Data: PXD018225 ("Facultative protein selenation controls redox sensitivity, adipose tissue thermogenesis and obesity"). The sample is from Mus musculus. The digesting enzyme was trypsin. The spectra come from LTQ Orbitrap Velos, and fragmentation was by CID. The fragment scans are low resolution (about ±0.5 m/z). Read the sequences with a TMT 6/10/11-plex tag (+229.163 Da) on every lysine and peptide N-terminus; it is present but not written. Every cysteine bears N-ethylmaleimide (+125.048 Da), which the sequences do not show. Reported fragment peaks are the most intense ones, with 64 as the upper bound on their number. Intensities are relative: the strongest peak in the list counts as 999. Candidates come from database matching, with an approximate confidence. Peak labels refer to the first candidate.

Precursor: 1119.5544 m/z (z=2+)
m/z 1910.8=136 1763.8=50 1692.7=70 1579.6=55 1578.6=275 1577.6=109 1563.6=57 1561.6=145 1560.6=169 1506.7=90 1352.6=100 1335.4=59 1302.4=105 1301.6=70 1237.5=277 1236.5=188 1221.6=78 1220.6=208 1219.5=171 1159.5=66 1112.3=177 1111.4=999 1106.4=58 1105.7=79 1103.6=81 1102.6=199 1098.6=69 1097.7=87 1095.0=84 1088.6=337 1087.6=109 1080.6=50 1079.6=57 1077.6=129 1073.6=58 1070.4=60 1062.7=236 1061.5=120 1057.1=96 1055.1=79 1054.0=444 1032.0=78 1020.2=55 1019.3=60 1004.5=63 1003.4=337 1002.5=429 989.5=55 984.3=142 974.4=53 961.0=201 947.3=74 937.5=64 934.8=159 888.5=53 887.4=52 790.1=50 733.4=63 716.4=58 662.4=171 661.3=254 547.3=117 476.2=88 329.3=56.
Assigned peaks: 329.3 b1, 476.2 b2, 547.3 b3, 661.3 b4, 716.4 y5-NH3, 733.4 y5, 887.4 b6, 937.5 y7, 961.0 b13++, 974.4 a7, 1002.5 b7, 1003.4 b7 13C, 1054.0 b15++, 1111.4 prec-NH3++, 1219.5 y9-NH3, 1236.5 y9, 1301.6 b9, 1560.6 y12-NH3, 1561.6 y12-NH3 13C, 1577.6 y12
Proposed peptide: VFANPEDCAGFGKGEN
ID confidence: high, 99%
Modifications: only the fixed ones
Elemental formula: C93[13C]8H150N22[15N]2O31S
Theoretical neutral mass: 2237.0829 Da
Precursor error: +5.1 ppm
Intensity explained: 46%
Bonds covered: 10 of 15
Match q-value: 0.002
Organism: Mus musculus
Specificity: one end was not made by the enzyme
Stretches of unproven order: P5-E6, C8-A9, G10-F11, G12-K13, G14-E15